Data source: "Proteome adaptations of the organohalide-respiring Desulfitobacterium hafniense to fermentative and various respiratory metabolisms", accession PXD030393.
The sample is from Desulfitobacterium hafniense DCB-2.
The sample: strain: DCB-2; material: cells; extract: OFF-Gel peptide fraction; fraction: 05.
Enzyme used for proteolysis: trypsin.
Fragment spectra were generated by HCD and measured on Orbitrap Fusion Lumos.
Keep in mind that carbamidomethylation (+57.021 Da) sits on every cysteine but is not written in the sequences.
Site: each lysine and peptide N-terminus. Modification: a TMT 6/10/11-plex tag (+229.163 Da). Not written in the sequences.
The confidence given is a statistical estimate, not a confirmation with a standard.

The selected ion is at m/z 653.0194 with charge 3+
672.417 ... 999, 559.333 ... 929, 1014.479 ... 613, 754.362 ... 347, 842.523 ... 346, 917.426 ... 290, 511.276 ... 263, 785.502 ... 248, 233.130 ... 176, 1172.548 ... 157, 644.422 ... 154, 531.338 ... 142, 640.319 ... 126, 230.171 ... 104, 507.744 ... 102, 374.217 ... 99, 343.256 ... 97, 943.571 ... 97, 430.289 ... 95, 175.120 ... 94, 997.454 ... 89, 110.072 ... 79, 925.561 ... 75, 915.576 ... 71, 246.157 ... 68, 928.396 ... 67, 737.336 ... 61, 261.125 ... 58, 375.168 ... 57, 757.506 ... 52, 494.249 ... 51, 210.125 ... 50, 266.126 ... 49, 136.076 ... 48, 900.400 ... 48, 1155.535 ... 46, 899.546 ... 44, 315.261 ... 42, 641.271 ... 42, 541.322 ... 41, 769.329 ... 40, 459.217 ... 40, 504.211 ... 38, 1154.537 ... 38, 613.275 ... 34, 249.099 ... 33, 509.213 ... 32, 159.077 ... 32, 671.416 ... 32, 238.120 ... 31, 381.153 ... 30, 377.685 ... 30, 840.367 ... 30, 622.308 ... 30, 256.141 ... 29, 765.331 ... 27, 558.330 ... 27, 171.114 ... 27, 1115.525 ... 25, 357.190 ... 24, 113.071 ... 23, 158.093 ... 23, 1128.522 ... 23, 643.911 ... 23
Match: LSELIGTPYNEHQAR
P(correct): 99%
Not ruled out: -
Formula: C83[13C]4H138N23[15N]O27; Precursor error: +4.9 ppm; Cleavages seen: 14 of 14; Protein: Formate dehydrogenase, alpha subunit (Dhaf_4271, B8FUK6); Neutral mass: 1956.036 Da; Order not shown by the fragments: none
Peak labels:
175.120: y1
246.157: y2
374.217: y3
511.276: y4
256.141: y4++
640.319: y5
754.362: y6
377.685: y6++
917.426: y7
459.217: y7++
1014.479: y8
507.744: y8++
1115.525: y9
1172.548: y10
343.256: b1
430.289: b2
559.333: b3
672.417: b4
785.502: b5
842.523: b6
943.571: b7
158.093: y1-NH3
357.190: y3-NH3
494.249: y4-NH3
622.308: y5-H2O
737.336: y6-NH3
900.400: y7-NH3
997.454: y8-NH3
1154.537: y10-H2O
541.322: b3-H2O
925.561: b7-H2O
315.261: a1
531.338: a3
644.422: a4
757.506: a5
915.576: a7
159.077: internal GT
171.114: internal IG
233.130: internal PY-CO
261.125: internal PY
266.126: internal HQ
375.168: internal PYN
381.153: internal NEH
504.211: internal PYNE
509.213: internal NEHQ
641.271: internal PYNEH
769.329: internal PYNEHQ
110.072: Imm-H
136.076: Imm-Y
230.171: intact tag
1155.535: y10-H2O iso1